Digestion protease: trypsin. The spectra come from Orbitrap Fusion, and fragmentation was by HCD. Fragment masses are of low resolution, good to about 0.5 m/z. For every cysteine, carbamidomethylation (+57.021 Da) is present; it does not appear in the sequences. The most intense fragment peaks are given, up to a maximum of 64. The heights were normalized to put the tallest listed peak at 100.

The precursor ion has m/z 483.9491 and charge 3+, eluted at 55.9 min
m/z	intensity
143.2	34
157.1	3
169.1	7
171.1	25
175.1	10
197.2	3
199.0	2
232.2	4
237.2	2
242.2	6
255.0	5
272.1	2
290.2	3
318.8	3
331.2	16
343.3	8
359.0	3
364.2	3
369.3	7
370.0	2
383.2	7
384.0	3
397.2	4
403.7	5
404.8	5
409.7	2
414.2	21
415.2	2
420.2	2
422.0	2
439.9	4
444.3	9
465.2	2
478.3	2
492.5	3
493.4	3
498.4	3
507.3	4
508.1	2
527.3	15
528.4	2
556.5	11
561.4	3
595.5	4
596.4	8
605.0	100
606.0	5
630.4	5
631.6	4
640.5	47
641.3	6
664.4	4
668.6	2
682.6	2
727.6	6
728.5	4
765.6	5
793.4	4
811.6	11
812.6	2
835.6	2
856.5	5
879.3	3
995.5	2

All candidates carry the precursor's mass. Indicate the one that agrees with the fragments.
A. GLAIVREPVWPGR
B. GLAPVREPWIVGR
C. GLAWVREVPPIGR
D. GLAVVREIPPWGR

Pick B, GLAPVREPWIVGR.

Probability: 99%
What each peak is: 143.2: a2; 171.1: b2; 175.1: y1; 232.2: y2; 242.2: b3; 331.2: y3; 364.2: y6²⁺; 444.3: y4; 556.5: y9²⁺; 605.0: y10²⁺; 630.4: y5; 640.5: y11²⁺; 727.6: y6; 856.5: y7